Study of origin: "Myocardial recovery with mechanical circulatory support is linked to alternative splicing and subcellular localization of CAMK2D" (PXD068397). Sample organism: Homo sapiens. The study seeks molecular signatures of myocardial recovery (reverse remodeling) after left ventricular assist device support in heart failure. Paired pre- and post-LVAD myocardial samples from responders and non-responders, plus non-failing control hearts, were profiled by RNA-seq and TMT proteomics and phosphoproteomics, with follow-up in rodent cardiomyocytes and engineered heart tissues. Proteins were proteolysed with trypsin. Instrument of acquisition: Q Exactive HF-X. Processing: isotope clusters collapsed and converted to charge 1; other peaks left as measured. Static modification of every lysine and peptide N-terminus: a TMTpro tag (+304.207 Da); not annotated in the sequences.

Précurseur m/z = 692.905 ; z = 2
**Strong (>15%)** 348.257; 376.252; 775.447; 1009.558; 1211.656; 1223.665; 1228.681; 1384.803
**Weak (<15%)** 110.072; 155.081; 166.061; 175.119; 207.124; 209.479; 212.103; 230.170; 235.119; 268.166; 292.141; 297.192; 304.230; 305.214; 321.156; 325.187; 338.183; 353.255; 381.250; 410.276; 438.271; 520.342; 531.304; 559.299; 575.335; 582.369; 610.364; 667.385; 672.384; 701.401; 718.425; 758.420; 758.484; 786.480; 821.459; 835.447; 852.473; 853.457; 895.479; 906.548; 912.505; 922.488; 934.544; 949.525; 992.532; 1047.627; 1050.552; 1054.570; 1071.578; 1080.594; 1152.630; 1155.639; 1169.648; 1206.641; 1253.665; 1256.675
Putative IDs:
  APHGPGLIYR, 0.99
Formula: C58[13C]7H102N16[15N]2O15
Theoretical neutral mass: 1383.7948 Da
Explained intensity: 48%
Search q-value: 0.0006
Protein: Alpha-2-HS-glycoprotein (AHSG, P02765)
Precursor neutral mass: 1383.795 Da
Cleavage: one end was not made by the enzyme
Order not shown by the fragments: P5-G6
Peak labels: H immonium = 110.072 | y1 = 175.119 | internal-GPG = 212.103 | internal-PGL = 268.166 | internal-PHG = 292.141 | whole tag = 305.214 | y2-NH3 = 321.156 | internal-GPGL = 325.187 | y2 = 338.183 | a1 = 348.257 | b1 = 376.252 | internal-PGLI = 381.250 | internal-PHGPGL = 559.299 | a3 = 582.369 | b3 = 610.364 | b4 = 667.385 | y6-NH3 = 701.401 | y6 = 718.425 | y7-NH3 = 758.420 | y7 = 775.447 | b6 = 821.459 | y8-NH3 = 895.479 | a7 = 906.548 | y8 = 912.505 | b7 = 934.544 | y9-NH3 = 992.532 | y9 = 1009.558 | b8 = 1047.627 | prec = 1384.803